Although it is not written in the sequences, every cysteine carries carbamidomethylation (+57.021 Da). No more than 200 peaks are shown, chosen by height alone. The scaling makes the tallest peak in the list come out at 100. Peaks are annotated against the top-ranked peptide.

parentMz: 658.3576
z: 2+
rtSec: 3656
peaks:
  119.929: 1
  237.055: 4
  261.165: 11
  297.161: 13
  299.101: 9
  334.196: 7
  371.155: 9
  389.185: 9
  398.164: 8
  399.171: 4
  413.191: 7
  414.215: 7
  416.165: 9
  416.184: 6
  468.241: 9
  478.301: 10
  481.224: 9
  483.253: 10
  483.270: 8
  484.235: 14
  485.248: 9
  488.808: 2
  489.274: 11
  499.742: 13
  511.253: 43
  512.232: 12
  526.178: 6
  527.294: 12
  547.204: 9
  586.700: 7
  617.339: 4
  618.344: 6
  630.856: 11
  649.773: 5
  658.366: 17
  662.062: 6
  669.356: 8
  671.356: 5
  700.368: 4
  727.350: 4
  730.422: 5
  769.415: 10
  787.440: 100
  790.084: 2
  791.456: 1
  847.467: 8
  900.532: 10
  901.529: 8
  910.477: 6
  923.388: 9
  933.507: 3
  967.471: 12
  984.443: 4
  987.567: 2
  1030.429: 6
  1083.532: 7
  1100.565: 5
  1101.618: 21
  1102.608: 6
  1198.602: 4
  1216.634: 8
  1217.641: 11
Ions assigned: y5 at 617.34, y6 +L at 730.42, y7 +G at 787.44, y8 +I at 900.53, y9 +S at 987.57, y10 +N at 1101.62, y11 +D at 1216.63, b4 at 416.18, y11-18 at 1198.60, b4-18 at 398.16, b5-18 at 511.25, b5-17 at 512.23, NLW internal at 414.22, b4-18 13C at 399.17, y8 13C at 901.53, y11 13C at 1217.64
Proposed peptide: VDNSIGLGNLWK, probability 99%
Backbone bonds with an ion: 7 of 11 | Organism: Chlamydomonas reinhardtii | Observed mass: 1314.701 Da | Order taken from the database: G8-K12

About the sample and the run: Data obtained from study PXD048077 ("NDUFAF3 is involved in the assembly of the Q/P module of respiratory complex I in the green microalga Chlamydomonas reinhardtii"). Material from Chlamydomonas reinhardtii was analysed. Experimental condition: material: purified mitochondria; extract: immunoprecipitation eluate. Digestion protease: trypsin. Instrument for these spectra: Q Exactive.